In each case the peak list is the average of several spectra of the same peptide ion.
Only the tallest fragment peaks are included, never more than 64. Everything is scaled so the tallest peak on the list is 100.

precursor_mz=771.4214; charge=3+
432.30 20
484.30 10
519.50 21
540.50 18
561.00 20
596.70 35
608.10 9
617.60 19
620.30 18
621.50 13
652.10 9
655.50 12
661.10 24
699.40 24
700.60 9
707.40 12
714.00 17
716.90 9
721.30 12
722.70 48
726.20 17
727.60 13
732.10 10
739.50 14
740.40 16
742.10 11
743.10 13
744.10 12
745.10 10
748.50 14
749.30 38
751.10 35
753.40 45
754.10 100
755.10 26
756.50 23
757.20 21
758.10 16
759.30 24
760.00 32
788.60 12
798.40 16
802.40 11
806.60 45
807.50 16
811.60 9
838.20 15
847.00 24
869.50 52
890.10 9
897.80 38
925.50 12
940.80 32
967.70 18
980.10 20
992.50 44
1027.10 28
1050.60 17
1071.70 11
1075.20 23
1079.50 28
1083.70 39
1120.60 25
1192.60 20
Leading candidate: AVLAEKADAPLIQWDATSATLK
Certainty: 0.99
Mods: none
Molecular formula: C104H170N26O33
Calculated monoisotopic mass: 2311.2424 Da
Explained intensity: 54%
Bonds covered: 14 of 21
Source protein: Cytidine deaminase (cdd, P0ABF6)
Location: 260-281
Taxon: Escherichia coli
Stretches of unproven order: A1-V2, L3-E5, K6-D8, P10-L11, A19-T20
Fragment matches:
mz,ion
432.30,y4
484.30,b5
519.50,y5
540.50,b11²⁺
561.00,y10²⁺
596.70,b12²⁺
617.60,y11²⁺
620.30,y6
661.10,b13²⁺
722.70,y13²⁺
754.10,b14²⁺
798.40,b8
806.60,y8
807.50,y8 13C
811.60,b15²⁺
847.00,b16²⁺
869.50,b9
897.80,b17²⁺
940.80,b18²⁺
992.50,y9
1027.10,b20²⁺
1071.70,y20²⁺
1079.50,b11
1083.70,b21²⁺
1120.60,y10
1192.60,b12

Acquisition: Sample origin: Escherichia coli. The peptide ions were fragmented by CID. Low-resolution MS/MS; allow 0.5 m/z on fragment masses.